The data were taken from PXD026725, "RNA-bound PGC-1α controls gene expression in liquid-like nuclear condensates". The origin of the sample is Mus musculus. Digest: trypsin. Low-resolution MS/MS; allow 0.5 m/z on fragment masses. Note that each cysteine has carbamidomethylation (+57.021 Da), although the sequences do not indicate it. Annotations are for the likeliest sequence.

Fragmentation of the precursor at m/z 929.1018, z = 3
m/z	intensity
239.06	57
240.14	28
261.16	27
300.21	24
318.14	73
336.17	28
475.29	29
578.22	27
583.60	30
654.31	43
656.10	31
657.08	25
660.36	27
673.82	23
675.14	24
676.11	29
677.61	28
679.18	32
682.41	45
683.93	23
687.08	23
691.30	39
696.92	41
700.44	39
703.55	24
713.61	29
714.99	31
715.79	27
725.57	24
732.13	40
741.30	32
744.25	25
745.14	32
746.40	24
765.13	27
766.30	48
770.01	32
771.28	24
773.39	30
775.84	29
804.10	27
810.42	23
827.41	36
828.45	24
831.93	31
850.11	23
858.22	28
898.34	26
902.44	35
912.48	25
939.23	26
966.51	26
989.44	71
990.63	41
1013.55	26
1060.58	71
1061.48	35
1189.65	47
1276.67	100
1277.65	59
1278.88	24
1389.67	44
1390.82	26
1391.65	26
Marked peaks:
318.14  b3-H2O
336.17  b3
475.29  y4
578.22  b10 2+
675.14  y6
746.40  b13-H2O 2+
771.28  b22 3+ or y7-NH3
902.44  y9
989.44  y10
990.63  y10 isotope
1060.58  y11
1061.48  y11 isotope
1189.65  y12
1389.67  y14
1390.82  y14 isotope
Best match: FSTYAPDKDENKLSEASGGLAENGER
Estimated confidence: high
Alternative assignments: n/a
Calculated monoisotopic mass: 2784.2838 Da; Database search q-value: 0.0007; Protein match: Zinc finger CCCH domain-containing protein 15 (Zc3h15, Q3TIV5); Position in protein: 355-380; Neutral mass: 2784.284 Da